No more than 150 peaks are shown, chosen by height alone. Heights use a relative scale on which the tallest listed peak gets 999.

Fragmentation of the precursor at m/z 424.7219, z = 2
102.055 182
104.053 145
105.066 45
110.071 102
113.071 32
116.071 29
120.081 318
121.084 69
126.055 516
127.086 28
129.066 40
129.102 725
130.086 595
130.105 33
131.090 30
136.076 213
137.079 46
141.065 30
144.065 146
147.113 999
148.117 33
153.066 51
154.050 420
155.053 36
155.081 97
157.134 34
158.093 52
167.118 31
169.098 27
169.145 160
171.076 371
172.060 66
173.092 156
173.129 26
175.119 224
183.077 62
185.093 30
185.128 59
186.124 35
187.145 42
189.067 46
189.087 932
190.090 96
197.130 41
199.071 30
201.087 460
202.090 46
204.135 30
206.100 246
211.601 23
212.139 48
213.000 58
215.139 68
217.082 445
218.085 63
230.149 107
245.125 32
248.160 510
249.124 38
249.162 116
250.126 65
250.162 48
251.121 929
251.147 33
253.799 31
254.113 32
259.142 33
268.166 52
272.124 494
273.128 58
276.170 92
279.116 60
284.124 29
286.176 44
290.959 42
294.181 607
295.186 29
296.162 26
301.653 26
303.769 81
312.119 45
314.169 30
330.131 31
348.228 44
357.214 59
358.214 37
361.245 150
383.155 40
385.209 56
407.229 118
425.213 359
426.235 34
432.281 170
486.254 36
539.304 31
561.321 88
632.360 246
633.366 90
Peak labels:
ion	m/z
y1	147.11
a2	189.09
y1-H2O	129.10
y1-NH3	130.09
y2	248.16
internal AEA	272.12
b2	217.08
y6	632.36
imm E	102.06
y4	432.28
y3	361.25
y2 M+1	249.16
y2-H2O	230.15
a2 M+1	190.09
y6 M+1	633.37
y5	561.32
b2 M+1	218.09
internal AEA M+1	273.13
internal AEAL	385.21
internal ALT-H2O	268.17
internal EAE-H2O	312.12
internal ALT	286.18
y1 M+1	148.12
y1-H2O M+1	130.11
internal AEA-H2O	254.11
internal EAE	330.13
internal EAL	314.17
b2-H2O	199.07
y1-NH3 M+1	131.09
internal EAL-H2O	296.16
Sequence: SEAEALTK
ID confidence: 99%
Close rivals: none
Modified residues: none
Chemical formula: C35H61N9O15
Share of listed intensity explained: 46%
Observed mass: 847.429 Da

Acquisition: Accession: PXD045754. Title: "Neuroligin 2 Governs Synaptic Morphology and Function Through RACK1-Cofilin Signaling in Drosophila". Organism(s): Drosophila melanogaster. Sample details: extract: affinity pull-down. The protease here was trypsin. How were the spectra acquired? On Q Exactive, using HCD.